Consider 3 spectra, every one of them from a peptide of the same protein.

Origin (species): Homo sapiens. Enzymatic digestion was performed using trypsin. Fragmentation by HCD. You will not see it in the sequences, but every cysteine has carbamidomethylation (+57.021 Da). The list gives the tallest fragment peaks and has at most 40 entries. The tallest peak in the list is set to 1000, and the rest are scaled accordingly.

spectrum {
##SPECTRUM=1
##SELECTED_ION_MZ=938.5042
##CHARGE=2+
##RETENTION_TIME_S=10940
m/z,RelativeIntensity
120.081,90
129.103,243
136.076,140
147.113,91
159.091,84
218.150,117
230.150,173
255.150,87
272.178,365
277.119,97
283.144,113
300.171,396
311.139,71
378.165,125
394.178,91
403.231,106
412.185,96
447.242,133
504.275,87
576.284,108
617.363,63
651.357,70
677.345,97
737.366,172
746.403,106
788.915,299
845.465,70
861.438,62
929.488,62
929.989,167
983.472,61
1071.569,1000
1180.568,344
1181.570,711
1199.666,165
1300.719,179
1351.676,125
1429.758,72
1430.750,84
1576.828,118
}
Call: WLFETKPLDELTGQAK (fairly confident)
Ions assigned: 147.113 y1; 218.150 y2; 403.231 y4; 504.275 y5; 617.363 y6; 746.403 y7; 861.438 y8; 1071.569 y10; 1199.666 y11; 1300.719 y12; 1429.758 y13; 1576.828 y14; 788.915 y14^2; 845.465 y15^2; 300.171 b2; 447.242 b3; 576.284 b4; 129.103 y1-H2O; 272.178 a2; 929.488 prec-H2O^2; 929.989 prec-NH3^2; 230.150 internal-TK; 277.119 internal-FE; 378.165 internal-FET; 120.081 imm(F); 159.091 imm(W); 1430.750 y13 iso1

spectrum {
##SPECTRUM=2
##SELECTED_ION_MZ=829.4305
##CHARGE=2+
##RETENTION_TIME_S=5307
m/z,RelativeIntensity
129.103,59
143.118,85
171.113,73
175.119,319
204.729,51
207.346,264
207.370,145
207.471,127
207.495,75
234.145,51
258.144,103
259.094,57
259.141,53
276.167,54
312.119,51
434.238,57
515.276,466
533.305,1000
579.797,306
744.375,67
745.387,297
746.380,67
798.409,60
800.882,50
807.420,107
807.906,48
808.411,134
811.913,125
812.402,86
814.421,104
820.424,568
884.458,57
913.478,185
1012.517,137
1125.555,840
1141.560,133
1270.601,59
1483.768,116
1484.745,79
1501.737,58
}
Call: GISLEEGARPDVSATR (confident)
Ions assigned: 175.119 y1; 276.167 y2; 434.238 y4; 533.305 y5; 745.387 y7; 515.276 y10^2; 579.797 y11^2; 744.375 y14^2; 171.113 b2; 258.144 b3; 913.478 b9; 1125.555 b11; 259.141 y2-NH3; 884.458 y8-NH3; 1012.517 y10-NH3; 1141.560 y11-NH3; 1270.601 y12-NH3; 143.118 a2; 820.424 prec-H2O^2; 259.094 internal-EE

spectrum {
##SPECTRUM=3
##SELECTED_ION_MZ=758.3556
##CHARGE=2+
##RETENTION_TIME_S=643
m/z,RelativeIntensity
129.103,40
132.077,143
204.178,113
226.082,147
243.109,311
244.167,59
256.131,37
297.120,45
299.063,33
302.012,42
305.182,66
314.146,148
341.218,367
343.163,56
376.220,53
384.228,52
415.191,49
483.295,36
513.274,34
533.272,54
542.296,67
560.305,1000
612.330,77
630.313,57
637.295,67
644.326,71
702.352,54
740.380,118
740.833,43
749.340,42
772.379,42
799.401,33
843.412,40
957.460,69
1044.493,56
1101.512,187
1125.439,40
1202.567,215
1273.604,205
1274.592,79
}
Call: NQATGSNAQSSEPPK (confident)
Ions assigned: 244.167 y2; 341.218 y3; 644.326 y6; 772.379 y7; 843.412 y8; 957.460 y9; 1044.493 y10; 1101.512 y11; 1202.567 y12; 1273.604 y13; 637.295 y13^2; 243.109 b2; 314.146 b3; 415.191 b4; 129.103 y1-H2O; 226.082 b2-NH3; 297.120 b3-NH3; 749.340 prec-H2O^2

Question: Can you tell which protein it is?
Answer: Xin actin-binding repeat-containing protein 1 (XIRP1, Q702N8).